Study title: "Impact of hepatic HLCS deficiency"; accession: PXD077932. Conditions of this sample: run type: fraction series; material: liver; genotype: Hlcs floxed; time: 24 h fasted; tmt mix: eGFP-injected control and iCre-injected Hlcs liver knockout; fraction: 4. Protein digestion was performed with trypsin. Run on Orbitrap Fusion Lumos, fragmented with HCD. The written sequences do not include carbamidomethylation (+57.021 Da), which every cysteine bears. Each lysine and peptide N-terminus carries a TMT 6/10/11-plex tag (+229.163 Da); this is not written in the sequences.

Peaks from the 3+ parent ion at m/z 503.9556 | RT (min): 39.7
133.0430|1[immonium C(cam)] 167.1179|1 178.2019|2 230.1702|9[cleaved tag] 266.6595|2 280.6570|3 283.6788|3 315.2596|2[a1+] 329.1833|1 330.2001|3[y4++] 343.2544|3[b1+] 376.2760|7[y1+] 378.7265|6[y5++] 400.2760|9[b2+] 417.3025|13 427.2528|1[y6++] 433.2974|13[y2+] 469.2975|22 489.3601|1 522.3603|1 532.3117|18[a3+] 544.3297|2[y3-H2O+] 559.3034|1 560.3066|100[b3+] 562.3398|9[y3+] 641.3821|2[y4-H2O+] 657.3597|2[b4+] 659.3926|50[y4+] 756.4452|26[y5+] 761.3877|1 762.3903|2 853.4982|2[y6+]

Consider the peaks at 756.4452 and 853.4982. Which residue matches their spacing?
The observed gap, 97.0530, agrees with the residue mass of proline (P), 97.0528.

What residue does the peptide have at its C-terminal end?
The residue is lysine (K).

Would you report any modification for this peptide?
No reportable modification.

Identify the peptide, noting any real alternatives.
LGCPPPPEGK
Certainty: 0.99